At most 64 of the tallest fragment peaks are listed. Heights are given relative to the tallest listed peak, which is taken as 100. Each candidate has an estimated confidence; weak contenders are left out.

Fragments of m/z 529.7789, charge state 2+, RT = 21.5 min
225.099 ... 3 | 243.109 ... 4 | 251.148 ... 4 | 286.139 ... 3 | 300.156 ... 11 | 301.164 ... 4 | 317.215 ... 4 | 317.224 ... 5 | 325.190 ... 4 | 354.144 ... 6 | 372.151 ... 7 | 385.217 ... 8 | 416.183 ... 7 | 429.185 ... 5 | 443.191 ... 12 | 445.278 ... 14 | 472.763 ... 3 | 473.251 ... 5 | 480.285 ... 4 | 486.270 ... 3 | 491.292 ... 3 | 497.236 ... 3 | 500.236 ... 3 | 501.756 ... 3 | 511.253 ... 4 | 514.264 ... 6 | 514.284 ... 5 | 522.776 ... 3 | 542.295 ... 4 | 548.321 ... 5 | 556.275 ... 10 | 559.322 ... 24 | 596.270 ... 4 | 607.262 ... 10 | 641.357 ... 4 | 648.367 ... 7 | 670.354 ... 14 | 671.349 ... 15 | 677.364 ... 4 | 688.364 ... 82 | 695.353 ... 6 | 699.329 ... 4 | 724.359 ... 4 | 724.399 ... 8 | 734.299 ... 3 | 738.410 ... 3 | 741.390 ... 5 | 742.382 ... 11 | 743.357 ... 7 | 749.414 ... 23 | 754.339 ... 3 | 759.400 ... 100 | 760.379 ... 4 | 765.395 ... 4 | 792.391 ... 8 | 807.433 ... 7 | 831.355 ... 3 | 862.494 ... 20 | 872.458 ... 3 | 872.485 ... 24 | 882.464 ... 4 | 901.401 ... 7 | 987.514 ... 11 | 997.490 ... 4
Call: ADLAENQLGK
Estimated confidence: 50%
Not ruled out: ADIAENQLGK (prob. 50%)
Fragment assignments, taking the likeliest candidate: internal-NQ 243.109, b3 300.156, y3 317.215, internal-ENQ-18 354.144, internal-ENQ 372.151, internal-AENQ 443.191, y4 445.278, b5 500.236, y5-17 542.295, y5 559.322, b6-18 596.270, y6-18 670.354, y6 688.364, y7-18 741.390, y7-17 742.382, y7 759.400, y8 872.485, y9 987.514

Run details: The sample material stems from Adineta vaga. Experimental condition: material: whole animal soluble protein extract. Proteins were subjected to digestion with trypsin. Mass spectrometer used: timsTOF Pro.